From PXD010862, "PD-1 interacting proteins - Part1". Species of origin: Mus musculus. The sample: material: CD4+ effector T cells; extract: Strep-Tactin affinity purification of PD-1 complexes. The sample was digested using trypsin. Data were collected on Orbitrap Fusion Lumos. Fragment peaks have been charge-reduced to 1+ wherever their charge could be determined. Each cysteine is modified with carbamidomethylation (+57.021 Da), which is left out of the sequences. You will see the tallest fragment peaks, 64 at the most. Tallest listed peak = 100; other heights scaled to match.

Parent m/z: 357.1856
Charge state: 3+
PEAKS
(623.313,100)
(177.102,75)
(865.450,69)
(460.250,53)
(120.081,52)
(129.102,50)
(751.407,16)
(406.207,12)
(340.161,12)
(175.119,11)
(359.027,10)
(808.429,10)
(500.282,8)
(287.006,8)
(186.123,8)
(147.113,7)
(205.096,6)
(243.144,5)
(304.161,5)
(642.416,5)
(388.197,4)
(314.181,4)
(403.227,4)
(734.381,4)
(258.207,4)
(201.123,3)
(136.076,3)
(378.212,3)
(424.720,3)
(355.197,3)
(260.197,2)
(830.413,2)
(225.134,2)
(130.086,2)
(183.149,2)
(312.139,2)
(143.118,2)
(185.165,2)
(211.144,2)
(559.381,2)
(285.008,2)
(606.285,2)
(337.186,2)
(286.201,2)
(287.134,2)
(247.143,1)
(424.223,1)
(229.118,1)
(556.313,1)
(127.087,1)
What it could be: {"GFGGKYGVER": "almost certain, 99%"}
PTMs: none
Molecular formula: C48H72N14O14
Mass error: -0.3 ppm
Explained intensity: 75%
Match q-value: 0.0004
Stretches of unproven order: G1-F2
Peak identities: y(1) 175.119; y(2) 304.161; y(3) 403.227; y(4) 460.250; y(5) 623.313; y(6) 751.407; y(7) 808.429; y(8) 865.450; b(2) 205.096; y(2)-NH3 287.134; y(5)-NH3 606.285; y(6)-NH3 734.381; y(8)-H2O++ 424.223; y(8)-NH3++ 424.720; a(2) 177.102; int. GK 186.123; int. VE-CO 201.123; int. VE 229.118; int. GGK 243.144; int. GGKY 406.207; Imm-F 120.081; Imm-Y 136.076